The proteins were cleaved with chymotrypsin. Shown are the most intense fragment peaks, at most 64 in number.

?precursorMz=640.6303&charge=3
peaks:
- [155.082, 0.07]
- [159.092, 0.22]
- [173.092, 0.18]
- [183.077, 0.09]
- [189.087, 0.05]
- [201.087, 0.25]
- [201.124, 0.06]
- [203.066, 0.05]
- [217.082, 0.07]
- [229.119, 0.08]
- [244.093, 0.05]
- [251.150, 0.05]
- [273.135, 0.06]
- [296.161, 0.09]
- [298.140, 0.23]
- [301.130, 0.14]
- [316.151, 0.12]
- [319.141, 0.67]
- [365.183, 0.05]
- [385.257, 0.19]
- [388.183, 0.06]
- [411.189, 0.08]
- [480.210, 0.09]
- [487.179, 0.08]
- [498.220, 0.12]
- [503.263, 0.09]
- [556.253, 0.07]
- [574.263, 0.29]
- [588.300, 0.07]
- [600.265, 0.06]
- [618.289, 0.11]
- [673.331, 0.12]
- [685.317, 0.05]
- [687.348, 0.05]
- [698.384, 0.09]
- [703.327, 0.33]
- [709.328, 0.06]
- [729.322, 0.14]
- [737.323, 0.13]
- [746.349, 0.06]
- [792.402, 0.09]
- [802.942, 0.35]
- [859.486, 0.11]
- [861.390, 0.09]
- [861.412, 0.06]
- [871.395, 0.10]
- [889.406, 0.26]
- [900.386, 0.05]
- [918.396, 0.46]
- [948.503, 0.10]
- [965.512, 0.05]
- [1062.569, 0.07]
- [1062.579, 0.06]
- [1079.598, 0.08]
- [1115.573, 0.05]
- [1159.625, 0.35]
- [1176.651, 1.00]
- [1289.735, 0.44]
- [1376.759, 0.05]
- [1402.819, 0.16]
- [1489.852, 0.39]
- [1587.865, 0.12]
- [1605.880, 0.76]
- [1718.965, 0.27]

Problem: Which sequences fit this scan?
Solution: DTVKGSDWLGDQDAIHY
Probability correct: 99%

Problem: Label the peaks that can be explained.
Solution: {"immonium W": 159.092, "a2": 189.087, "b2": 217.082, "b3-H2O": 298.140, "y2-H2O": 301.130, "b3": 316.151, "y2": 319.141, "int. KGSD": 388.183, "y4": 503.263, "b6": 588.300, "y5": 618.289, "b7-H2O": 685.317, "b7": 703.327, "y6-NH3": 729.322, "y6": 746.349, "a8": 861.412, "b8-H2O": 871.395, "b8": 889.406, "y8-H2O": 900.386, "y8": 918.396}

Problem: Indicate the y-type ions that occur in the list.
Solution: y2, y4, y5, y6 and y8.